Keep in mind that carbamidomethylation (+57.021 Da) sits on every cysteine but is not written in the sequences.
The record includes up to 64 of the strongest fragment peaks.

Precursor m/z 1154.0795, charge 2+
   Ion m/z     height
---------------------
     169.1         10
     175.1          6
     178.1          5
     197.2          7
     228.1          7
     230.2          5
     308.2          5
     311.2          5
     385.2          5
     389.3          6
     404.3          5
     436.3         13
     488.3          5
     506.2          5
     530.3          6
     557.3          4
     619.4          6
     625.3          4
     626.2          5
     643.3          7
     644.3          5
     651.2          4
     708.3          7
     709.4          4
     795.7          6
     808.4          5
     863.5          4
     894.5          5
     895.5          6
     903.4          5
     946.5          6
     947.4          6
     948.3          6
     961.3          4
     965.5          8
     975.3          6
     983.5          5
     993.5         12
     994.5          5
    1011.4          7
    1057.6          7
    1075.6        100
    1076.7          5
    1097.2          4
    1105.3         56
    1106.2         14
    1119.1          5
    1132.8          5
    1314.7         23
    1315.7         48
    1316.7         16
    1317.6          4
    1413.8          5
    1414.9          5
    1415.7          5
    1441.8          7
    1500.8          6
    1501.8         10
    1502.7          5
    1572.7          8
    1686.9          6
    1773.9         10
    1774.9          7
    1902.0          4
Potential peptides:
1. VPPLQSNASVPTNVSFYEMAR - 90%
Chemical formula: C102H159N27O32S
Calculated monoisotopic mass: 2306.1365 Da
Mass error: +3.4 ppm
Bond coverage: 7 of 20
Precursor neutral mass: 2306.144 Da
Order taken from the database: V1-P2, P3-A8, P11-V14, S15-Y17, E18-A20
Explained peaks:
- 169.1: a2
- 175.1: y1
- 197.2: b2
- 228.1: y2-H2O
- 389.3: b4-H2O
- 488.3: y4-H2O
- 506.2: y4
- 651.2: y5-H2O
- 894.5: b9
- 903.4: y7
- 965.5: a10
- 993.5: b10
- 994.5: b10 M+1
- 1314.7: y11
- 1413.8: y12
- 1414.9: y12 M+1
- 1500.8: y13
- 1773.9: a17

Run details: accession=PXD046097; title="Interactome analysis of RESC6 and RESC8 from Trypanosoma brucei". The biological material was derived from Trypanosoma brucei. Biotin labelling (100 µM, 20 min), mitochondrial isolation, streptavidin bead pulldown, SDS-aided on-bead precipitation and trypsin digestion; nano-LC on a 65 cm CSH C18 column, Orbitrap Fusion Lumos, DDA with HCD and ion trap MS2. The sample: strain: procyclic form 29-13; material: mitochondrial extract; extract: streptavidin pulldown of biotinylated proteins; genotype: RESC6-TurboID, RESC14 RNAi. The proteins had been digested by trypsin. Acquisition details: instrument Orbitrap Fusion Lumos, fragmentation HCD. Fragment m/z values are accurate only to about 0.5.